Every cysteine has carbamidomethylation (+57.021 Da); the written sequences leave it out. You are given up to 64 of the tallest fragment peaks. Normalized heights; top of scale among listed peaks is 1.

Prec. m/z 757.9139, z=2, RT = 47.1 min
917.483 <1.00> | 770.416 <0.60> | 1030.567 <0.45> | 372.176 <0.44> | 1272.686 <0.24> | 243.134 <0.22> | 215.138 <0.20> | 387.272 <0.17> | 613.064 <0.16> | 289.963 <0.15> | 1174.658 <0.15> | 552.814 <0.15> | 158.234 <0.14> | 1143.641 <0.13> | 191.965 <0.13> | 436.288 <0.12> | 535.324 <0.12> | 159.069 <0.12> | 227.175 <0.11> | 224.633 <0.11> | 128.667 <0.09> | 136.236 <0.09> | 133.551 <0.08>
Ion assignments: 387.272 -> y3; 770.416 -> y7; 917.483 -> y8; 1030.567 -> y9; 1143.641 -> y10; 1272.686 -> y11; 243.134 -> b2; 372.176 -> b3; 215.138 -> a2; 227.175 -> internal LI
First choice: IEELIFGNPDVLR, 99%
Modified residues: none
Calculated monoisotopic mass: 1513.8140 Da
Mass error: -0.5 ppm
Matched intensity: 69%
Bond coverage: 6 of 12
Species: Flavobacterium johnsoniae
Residues the ladder does not order: I1-E2, G7-D10, V11-R13

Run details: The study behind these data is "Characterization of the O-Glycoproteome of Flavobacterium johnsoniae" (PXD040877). The analysed material came from Flavobacterium johnsoniae UW101. Conditions of this sample: strain: UW101; extract: SDS-PAGE gel bands, trypsin digest. Proteolysis: trypsin. Acquired on Orbitrap Fusion Lumos.